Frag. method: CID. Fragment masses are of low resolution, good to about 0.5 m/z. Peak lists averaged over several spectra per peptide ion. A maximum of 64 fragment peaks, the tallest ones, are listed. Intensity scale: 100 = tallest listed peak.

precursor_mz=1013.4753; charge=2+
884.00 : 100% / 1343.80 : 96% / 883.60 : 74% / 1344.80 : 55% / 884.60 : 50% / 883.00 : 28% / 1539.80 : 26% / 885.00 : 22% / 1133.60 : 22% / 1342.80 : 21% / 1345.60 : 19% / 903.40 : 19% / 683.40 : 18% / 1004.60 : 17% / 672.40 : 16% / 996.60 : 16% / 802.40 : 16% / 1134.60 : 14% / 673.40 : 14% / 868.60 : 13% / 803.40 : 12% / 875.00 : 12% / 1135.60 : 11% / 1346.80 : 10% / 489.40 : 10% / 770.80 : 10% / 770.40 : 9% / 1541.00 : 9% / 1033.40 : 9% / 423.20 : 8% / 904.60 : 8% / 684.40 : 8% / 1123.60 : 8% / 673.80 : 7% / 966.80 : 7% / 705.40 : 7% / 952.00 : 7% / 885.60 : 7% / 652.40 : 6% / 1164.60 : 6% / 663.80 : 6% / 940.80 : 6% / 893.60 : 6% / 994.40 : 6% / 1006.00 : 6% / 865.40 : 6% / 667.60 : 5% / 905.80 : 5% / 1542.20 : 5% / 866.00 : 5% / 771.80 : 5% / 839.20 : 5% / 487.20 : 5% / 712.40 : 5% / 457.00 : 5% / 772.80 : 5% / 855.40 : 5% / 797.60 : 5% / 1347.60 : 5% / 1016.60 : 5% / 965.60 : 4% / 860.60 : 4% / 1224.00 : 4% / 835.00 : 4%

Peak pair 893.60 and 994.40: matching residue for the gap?
The difference is 100.80, which corresponds to threonine (T), residue mass 101.05.

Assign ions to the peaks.
489.40: y(4)+, 705.40: y(6)+, 802.40: y(7)+, 903.40: y(8)+, 1133.60: y(10)+, 1343.80: y(12)+, 672.40: y(12)++, 1539.80: y(14)+, 770.80: y(14)++, 835.00: y(15)++, 883.60: y(16)++, 487.20: b(4)+, 683.40: b(6)+, 893.60: b(8)+, 994.40: b(9)+, 1123.60: b(10)+, 865.40: a(8)+, 1004.60: prec-H2O++, 684.40: b(6)+ M+1, 904.60: y(8)+ M+1, 1134.60: y(10)+ M+1, 1344.80: y(12)+ M+1, 1541.00: y(14)+ M+1

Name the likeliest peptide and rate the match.
MEPEPVPITETPTDENAR, high, 99%

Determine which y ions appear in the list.
y4, y6, y7, y8, y10, y12, y14, y15 and y16.

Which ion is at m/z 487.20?
The signal at m/z 487.20 is annotated b(4)+: the first 4 residues (MEPE), charge 1+.

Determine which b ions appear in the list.
b4, b6, b8, b9 and b10.